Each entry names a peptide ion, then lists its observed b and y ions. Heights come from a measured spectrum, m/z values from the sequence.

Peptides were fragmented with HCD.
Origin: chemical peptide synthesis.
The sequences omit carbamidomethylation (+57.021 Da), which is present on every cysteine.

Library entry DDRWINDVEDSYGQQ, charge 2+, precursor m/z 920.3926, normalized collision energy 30
- 147.076=100 y1
- 275.135=16 y2
- 332.156=20 y3
- 458.201=4 b7++
- 495.220=12 y4
- 572.257=4 b9++
- 573.242=7 b4
- 582.252=6 y5
- 629.770=8 b10++
- 673.286=8 b11++
- 686.326=7 b5
- 783.329=3 b13++
- 800.369=11 b6
- 826.321=3 y7
- 915.396=49 b7
- 1014.464=32 b8
- 1143.506=28 b9
- 1258.533=44 b10
- 1345.566=29 b11
- 1508.629=29 b12
- 1565.650=17 b13
- 1693.709=7 b14

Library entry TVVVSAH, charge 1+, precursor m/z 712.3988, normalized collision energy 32
- 156.077=100 y1
- 201.123=60 b2
- 227.114=49 y2
- 300.192=76 b3
- 314.146=80 y3
- 399.260=12 b4
- 413.214=48 y4
- 486.292=11 b5
- 512.283=26 y5

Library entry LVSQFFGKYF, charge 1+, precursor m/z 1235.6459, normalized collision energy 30
- 213.160=71 b2
- 329.150=47 y2
- 428.250=29 b4
- 457.245=41 y3
- 514.266=42 y4
- 575.319=67 b5
- 661.334=66 y5
- 722.387=52 b6
- 1023.493=59 y8
- 1070.567=100 b9

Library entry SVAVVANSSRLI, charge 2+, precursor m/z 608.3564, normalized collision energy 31
- 187.108=45 b2
- 258.145=88 b3
- 357.213=38 b4
- 401.287=3 y3
- 430.253=5 y8++
- 456.282=6 b5
- 479.788=1 y9++
- 486.267=3 b10++
- 488.319=6 y4
- 527.319=1 b6
- 575.351=11 y5
- 689.394=35 y6
- 760.431=88 y7
- 859.500=100 y8
- 958.568=26 y9
- 1029.605=36 y10

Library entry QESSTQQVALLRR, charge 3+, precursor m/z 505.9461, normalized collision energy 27
- 175.119=6 y1
- 258.108=7 b2
- 279.198=2 y4++
- 314.716=5 y5++
- 364.250=6 y6++
- 428.280=15 y7++
- 492.309=36 y8++
- 542.833=50 y9++
- 586.349=43 y10++
- 628.425=1 y5
- 629.865=100 y11++
- 694.386=14 y12++

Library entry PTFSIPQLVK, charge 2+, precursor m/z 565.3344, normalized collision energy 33
- 147.113=87 y1
- 199.108=100 b2
- 246.181=34 y2
- 346.176=19 b3
- 359.265=57 y3
- 433.208=29 b4
- 487.324=14 y4
- 546.292=15 b5

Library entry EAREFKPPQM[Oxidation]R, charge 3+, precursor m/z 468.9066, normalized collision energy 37
- 175.119=19 y1
- 274.136=21 y4++
- 322.154=19 y2
- 322.663=44 y5++
- 357.188=28 b3
- 381.201=2 b6++
- 429.727=30 b7++
- 450.213=7 y3
- 478.253=5 b8++
- 486.231=44 b4
- 547.266=65 y4
- 633.299=35 b5
- 644.318=33 y5
- 761.394=100 b6

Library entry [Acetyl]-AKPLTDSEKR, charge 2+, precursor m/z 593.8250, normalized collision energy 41
- 175.119=89 y1
- 242.150=3 b2
- 303.214=57 y2
- 339.203=8 b3
- 368.185=2 y6++
- 424.727=2 y7++
- 432.257=4 y3
- 473.254=11 y8++
- 519.289=59 y4
- 537.301=2 y9++
- 634.315=13 y5
- 735.363=41 y6
- 848.447=27 y7
- 945.500=100 y8

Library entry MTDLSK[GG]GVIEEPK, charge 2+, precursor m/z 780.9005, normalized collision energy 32
- 147.113=10 y1
- 233.095=17 b2
- 244.166=100 y2
- 348.122=67 b3
- 373.208=12 y3
- 461.206=7 b4
- 502.251=28 y4
- 507.285=6 y8++
- 548.238=5 b5
- 550.801=12 y9++
- 607.343=9 y10++
- 615.335=33 y5
- 659.321=2 b11++
- 664.856=5 y11++
- 714.403=13 y6
- 715.380=11 y12++
- 771.425=90 y7
- 790.376=4 b6
- 847.398=3 b7
- 946.466=6 b8
- 1013.563=35 y8
- 1059.550=3 b9
- 1100.595=62 y9
- 1188.593=2 b10
- 1213.679=14 y10
- 1317.635=3 b11
- 1328.706=18 y11
- 1429.753=5 y12

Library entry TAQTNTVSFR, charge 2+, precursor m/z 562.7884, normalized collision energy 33
- 173.092=25 b2
- 175.119=18 y1
- 301.151=10 b3
- 322.187=10 y2
- 402.198=4 b4
- 409.219=52 y3
- 476.746=2 y8++
- 508.288=27 y4
- 609.336=28 y5
- 723.378=60 y6
- 824.426=100 y7
- 952.485=46 y8
- 1023.522=5 y9